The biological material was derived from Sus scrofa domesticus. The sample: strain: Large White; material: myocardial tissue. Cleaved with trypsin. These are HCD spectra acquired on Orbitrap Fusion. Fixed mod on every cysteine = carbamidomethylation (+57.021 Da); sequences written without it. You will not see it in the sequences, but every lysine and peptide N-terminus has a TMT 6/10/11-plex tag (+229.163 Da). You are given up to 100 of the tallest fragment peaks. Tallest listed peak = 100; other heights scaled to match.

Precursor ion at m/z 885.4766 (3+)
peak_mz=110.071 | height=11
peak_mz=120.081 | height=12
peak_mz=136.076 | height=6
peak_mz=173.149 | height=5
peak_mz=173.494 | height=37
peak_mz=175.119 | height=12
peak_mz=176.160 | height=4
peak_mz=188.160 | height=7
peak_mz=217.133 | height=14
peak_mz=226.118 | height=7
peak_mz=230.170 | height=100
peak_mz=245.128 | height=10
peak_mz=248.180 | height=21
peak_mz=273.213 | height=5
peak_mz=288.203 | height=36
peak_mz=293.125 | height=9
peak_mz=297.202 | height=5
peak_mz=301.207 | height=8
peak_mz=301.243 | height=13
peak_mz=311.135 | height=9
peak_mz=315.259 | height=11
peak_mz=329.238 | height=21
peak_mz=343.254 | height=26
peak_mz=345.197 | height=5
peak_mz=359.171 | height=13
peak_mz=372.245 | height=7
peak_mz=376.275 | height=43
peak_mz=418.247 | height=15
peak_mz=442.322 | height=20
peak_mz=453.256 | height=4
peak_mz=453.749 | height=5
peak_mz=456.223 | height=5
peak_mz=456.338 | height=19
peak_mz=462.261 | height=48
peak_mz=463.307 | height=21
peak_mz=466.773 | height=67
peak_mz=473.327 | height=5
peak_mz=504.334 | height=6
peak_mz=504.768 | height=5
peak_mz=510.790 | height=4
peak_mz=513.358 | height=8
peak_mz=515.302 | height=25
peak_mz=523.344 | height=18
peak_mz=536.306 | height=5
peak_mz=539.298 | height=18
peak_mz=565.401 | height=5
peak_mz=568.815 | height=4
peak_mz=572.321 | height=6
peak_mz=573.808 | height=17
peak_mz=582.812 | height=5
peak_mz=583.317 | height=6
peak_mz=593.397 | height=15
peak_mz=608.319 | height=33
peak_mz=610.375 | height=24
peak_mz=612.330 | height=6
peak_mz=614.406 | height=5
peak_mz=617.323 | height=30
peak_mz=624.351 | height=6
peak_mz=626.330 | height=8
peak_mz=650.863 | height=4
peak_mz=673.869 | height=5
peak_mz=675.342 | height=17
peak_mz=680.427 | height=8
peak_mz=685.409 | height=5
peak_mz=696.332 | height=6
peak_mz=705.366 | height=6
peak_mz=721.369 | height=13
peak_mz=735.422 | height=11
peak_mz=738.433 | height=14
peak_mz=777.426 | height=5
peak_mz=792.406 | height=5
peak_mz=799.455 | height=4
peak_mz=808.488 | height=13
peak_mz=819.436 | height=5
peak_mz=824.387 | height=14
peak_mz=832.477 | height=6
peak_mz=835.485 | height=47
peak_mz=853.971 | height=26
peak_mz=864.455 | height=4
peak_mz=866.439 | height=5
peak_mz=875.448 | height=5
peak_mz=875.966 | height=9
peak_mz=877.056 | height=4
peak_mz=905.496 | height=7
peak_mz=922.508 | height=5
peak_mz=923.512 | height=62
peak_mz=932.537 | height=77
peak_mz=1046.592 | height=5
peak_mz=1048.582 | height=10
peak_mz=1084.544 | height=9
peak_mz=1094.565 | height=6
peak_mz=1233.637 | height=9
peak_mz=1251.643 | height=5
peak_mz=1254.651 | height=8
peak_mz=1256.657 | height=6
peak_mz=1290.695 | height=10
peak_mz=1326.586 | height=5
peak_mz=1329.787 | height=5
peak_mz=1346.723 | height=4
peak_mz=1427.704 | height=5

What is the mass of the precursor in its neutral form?
2653.408 Da, calculated as (m/z − 1.00728) × 3.

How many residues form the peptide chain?
20 residues long.

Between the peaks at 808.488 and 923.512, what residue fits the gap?
That is a gap of 115.024, so it matches aspartate (D) (residue mass 115.027).

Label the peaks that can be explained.
110.071 = imm. H, 120.081 = imm. F, 217.133 = internal PF-CO, 226.118 = internal PQ, 230.170 = cleaved tag, 245.128 = internal PF, 297.202 = b3²⁺, 315.259 = a1, 343.254 = b1, 359.171 = internal PFN, 376.275 = y1, 418.247 = y5²⁺, 453.256 = b6-H2O²⁺, 453.749 = b6-NH3²⁺, 456.223 = internal PFNP, 456.338 = b2, 462.261 = b6²⁺, 463.307 = y2, 466.773 = y6²⁺, 510.790 = b7²⁺, 539.298 = b8²⁺, 565.401 = a3, 573.808 = b9-H2O²⁺, 582.812 = b9²⁺, 583.317 = b9²⁺ 13C, 593.397 = b3, 610.375 = y3, 617.323 = b10-H2O²⁺, 626.330 = b10²⁺, 673.869 = b11-H2O²⁺, 680.427 = b4, 738.433 = y4, 808.488 = b5, 835.485 = y5, 905.496 = b6-H2O, 923.512 = b6, 932.537 = y6, 1233.637 = b10-H2O, 1251.643 = b10, 1290.695 = y9, 1346.723 = b11-H2O

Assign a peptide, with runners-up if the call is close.
LIHSQDPGSSIPFNPPQFSK (0.90)
Probable co-eluting peptide: LGDGLFLQCCK [z=2] - 515.302 = b3, 536.306 = y2, 572.321 = b4, 685.409 = b5, 696.332 = y3, 832.477 = b6, 1084.544 = y6, 1254.651 = y8